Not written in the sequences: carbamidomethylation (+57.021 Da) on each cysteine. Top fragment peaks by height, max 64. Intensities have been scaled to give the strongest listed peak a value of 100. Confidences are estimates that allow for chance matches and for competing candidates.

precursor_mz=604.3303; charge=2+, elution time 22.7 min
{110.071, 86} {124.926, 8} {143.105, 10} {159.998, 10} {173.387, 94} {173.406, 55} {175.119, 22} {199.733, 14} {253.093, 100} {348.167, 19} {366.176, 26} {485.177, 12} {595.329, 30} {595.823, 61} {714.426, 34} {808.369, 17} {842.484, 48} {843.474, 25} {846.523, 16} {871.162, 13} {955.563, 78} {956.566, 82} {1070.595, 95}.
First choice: HDLQQNALLR
Conf.: 99%
Formula: C51H86N18O16; Bonds covered: 5 of 9; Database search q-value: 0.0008; Protein match: alanine--glyoxylate transaminase (davT2, A0A0D8FY66); Residues: 321-330; Organism: Ferrimicrobium acidiphilum; Stretches of unproven order: Q5-L9
Peaks accounted for: 110.07 immonium H; 175.12 y1; 253.09 b2; 348.17 b3-H2O; 366.18 b3; 595.33 prec-H2O++; 595.82 prec-NH3++; 714.43 y6; 842.48 y7; 955.56 y8; 956.57 y8 M+1; 1070.60 y9

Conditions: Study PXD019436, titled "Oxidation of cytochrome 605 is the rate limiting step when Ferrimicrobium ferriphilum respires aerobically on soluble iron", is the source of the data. Biological source: Ferrimicrobium acidiphilum DSM 19497. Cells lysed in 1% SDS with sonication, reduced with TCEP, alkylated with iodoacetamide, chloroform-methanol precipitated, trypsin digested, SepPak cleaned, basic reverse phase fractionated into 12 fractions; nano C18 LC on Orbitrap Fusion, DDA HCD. Experimental condition: run type: fraction series; strain: DSM 19497; material: cells; fraction: basic reverse phase fraction 07. Cleavage enzyme: trypsin. Instrument and fragmentation method: Orbitrap Fusion, HCD.